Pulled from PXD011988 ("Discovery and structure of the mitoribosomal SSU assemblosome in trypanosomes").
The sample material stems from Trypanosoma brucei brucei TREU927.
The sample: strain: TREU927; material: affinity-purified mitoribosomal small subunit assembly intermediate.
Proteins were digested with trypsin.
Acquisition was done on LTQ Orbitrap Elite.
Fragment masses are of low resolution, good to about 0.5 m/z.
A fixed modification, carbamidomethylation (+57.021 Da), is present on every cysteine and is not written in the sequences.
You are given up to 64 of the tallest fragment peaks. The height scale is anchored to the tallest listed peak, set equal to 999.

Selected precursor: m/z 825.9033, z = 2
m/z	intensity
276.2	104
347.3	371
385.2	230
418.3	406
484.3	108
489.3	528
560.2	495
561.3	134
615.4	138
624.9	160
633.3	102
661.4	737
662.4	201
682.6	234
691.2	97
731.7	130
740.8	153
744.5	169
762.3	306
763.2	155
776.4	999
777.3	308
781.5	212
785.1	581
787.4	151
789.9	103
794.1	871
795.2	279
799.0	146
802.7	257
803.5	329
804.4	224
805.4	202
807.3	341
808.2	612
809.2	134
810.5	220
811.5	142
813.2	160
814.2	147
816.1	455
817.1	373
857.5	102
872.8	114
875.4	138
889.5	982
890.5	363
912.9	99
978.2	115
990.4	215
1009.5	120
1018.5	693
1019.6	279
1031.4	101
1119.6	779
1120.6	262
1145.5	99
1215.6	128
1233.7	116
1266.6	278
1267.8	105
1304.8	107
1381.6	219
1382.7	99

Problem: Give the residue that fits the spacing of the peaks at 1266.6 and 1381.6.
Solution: The gap equals 115.0 and corresponds to aspartate (D), which has a residue mass of 115.0.

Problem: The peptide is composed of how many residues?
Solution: Its length is 16 residues.

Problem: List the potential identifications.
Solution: LGVDM(+15.99)TELDTAAAATR
Reliability: 99%

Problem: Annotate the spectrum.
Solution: 276.2 = y2; 347.3 = y3; 418.3 = y4; 489.3 = y5; 661.4 = y7; 776.4 = y8; 889.5 = y9; 1018.5 = y10; 1119.6 = y11; 1266.6 = y12; 1381.6 = y13; 740.8 = y14(2+); 385.2 = b4; 633.3 = b6; 762.3 = b7; 875.4 = b8; 990.4 = b9; 1233.7 = b12; 1304.8 = b13; 615.4 = b6-H2O; 1215.6 = b12-H2O; 560.2 = y6 or y11(2+); 662.4 = y7+i; 763.2 = b7+i; 777.3 = y8+i; 890.5 = y9+i; 1019.6 = y10+i; 1120.6 = y11+i; 1267.8 = y12+i; 1382.7 = y13+i

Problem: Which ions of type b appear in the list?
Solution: b4, b6, b7, b8, b9, b12 and b13.